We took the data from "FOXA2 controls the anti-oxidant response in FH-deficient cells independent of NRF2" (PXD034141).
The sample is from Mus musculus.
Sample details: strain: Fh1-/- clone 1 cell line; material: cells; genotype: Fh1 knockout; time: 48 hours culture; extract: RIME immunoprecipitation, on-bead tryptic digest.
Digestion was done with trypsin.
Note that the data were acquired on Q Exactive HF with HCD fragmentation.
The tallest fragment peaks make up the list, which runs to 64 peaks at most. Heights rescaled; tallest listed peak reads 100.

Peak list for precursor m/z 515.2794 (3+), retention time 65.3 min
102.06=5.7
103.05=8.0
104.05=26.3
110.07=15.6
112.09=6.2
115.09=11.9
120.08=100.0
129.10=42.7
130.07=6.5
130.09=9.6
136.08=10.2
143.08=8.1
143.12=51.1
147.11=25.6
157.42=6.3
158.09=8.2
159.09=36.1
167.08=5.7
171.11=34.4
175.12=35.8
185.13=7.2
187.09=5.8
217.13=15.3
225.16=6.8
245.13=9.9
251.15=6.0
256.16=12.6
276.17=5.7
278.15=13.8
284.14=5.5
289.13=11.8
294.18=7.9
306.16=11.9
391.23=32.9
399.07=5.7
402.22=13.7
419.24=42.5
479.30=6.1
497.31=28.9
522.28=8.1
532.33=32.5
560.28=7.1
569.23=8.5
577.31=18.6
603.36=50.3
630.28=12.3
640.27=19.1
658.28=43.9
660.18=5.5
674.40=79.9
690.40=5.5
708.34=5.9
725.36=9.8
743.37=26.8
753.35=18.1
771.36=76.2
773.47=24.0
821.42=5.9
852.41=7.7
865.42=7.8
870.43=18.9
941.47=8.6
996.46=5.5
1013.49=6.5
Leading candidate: EGDREAIVAALLMR (high, 99%)
Mass error: -1.6 ppm; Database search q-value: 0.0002; Species: Mus musculus; Measured neutral mass: 1542.816 Da
Peak identities:
102.06: a1
104.05: immonium M
112.09: immonium R-NH3
115.09: internal AA-CO
143.08: internal AA
143.12: internal VA-CO
158.09: y1-NH3
171.11: internal VA
175.12: y1
185.13: internal AI
245.13: internal LM
256.16: internal AAL
289.13: y2-NH3
306.16: y2
402.22: y3-NH3
419.24: y3
479.30: y9++
532.33: y4
569.23: b5-H2O
603.36: y5
630.28: a6
640.27: b6-H2O
658.28: b6
674.40: y6
743.37: a7
753.35: b7-H2O
771.36: b7
773.47: y7
852.41: b8-H2O
870.43: b8
941.47: b9